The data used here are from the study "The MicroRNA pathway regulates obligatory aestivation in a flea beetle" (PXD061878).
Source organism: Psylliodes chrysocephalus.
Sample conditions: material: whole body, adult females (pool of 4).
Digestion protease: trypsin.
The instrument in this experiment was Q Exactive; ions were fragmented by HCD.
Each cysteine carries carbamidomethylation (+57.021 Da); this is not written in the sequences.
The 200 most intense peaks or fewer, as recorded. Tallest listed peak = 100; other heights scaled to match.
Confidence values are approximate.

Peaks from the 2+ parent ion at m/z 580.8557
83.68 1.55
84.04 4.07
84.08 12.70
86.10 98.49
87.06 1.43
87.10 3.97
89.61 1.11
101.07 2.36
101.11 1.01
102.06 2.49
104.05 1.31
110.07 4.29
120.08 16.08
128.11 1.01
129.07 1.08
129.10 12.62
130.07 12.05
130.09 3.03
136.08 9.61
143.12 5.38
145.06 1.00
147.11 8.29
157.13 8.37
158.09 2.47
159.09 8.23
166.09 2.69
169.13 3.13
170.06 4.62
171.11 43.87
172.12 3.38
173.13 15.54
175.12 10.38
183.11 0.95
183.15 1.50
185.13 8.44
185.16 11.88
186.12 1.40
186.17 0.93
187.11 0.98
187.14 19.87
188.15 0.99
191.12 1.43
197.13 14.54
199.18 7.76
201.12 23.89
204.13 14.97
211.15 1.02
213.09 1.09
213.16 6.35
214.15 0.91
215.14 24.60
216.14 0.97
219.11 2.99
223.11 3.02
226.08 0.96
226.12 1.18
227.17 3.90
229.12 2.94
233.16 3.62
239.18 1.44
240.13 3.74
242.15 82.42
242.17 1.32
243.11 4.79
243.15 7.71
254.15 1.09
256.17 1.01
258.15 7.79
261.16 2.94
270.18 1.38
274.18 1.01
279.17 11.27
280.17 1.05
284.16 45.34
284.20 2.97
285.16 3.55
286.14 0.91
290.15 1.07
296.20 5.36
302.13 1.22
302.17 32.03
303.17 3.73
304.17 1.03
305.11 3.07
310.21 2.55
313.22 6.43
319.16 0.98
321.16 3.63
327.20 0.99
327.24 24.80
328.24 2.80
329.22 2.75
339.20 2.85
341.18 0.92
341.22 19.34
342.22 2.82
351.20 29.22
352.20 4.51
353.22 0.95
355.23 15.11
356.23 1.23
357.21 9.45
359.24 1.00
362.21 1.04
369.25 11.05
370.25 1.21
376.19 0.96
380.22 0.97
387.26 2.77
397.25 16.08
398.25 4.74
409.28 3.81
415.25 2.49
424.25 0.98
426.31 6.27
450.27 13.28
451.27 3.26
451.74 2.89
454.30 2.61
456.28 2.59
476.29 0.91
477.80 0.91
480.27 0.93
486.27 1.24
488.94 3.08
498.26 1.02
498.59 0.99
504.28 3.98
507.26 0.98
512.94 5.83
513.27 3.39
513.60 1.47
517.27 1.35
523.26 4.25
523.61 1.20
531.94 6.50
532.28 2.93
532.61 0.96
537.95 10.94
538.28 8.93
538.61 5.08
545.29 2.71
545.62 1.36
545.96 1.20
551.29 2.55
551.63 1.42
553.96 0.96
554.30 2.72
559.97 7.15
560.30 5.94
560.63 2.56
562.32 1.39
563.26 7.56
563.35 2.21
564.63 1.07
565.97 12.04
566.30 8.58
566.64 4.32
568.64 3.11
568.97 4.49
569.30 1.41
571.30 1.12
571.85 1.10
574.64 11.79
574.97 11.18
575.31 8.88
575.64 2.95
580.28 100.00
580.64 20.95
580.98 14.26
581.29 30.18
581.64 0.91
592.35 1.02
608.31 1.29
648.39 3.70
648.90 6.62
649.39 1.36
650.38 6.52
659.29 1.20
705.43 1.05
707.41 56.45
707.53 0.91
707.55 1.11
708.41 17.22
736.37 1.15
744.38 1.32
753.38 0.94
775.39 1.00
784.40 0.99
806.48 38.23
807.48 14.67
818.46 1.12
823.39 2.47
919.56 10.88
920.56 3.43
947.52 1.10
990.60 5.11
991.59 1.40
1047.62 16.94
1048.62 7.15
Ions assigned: 147.11 -> y1 +K | 204.13 -> y2 +G | 351.20 -> y3 +F | 450.27 -> y4 +V | 563.35 -> y5 +I | 650.38 -> y6 +S | 707.41 -> y7 +G | 806.48 -> y8 +V | 919.56 -> y9 +L | 990.60 -> y10 +A | 1047.62 -> y11 +G | 171.11 -> b2 +IG | 242.15 -> b3 +A | 355.23 -> b4 +L | 454.30 -> b5 +V | 129.10 -> y1-H2O | 130.09 -> y1-NH3 | 186.12 -> y2-H2O | 187.11 -> y2-NH3 | 143.12 -> a2 | 214.15 -> a3 | 327.24 -> a4 | 426.31 -> a5 | 571.85 -> p-H2O²⁺ | 101.07 -> internal GA-CO | 129.07 -> internal GA | 157.13 -> internal AL-CO | 173.13 -> internal SI-CO | 183.11 -> internal SI-H2O | 185.13 -> internal AL | 185.16 -> internal LV-CO | 201.12 -> internal SI | 213.16 -> internal LV | 240.13 -> internal GSI-H2O | 258.15 -> internal GSI | 270.18 -> internal LVG | 284.20 -> internal ALV | 304.17 -> internal VFG | 341.22 -> internal GALV | 357.21 -> internal LVGS | 84.08 -> imm K-NH3 | 86.10 -> imm L/I | 101.11 -> imm K | 120.08 -> imm F | 87.10 -> imm L/I M+1 | 172.12 -> b2 M+1 | 186.17 -> internal LV-CO M+1 | 243.15 -> b3 M+1 | 328.24 -> a4 M+1 | 352.20 -> y3 M+1 | 451.27 -> y4 M+1 | 708.41 -> y7 M+1 | 807.48 -> y8 M+1 | 920.56 -> y9 M+1 | 1048.62 -> y11 M+1
Putative IDs:
- IGALVGSIVFGK - 99%
PTMs: none
Calculated monoisotopic mass: 1159.6965 Da
Precursor error: +0.3 ppm
Share of listed intensity explained: 50%
Bond coverage: 11 of 11
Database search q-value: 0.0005
Species: Psylliodes chrysocephalus
Observed mass: 1159.697 Da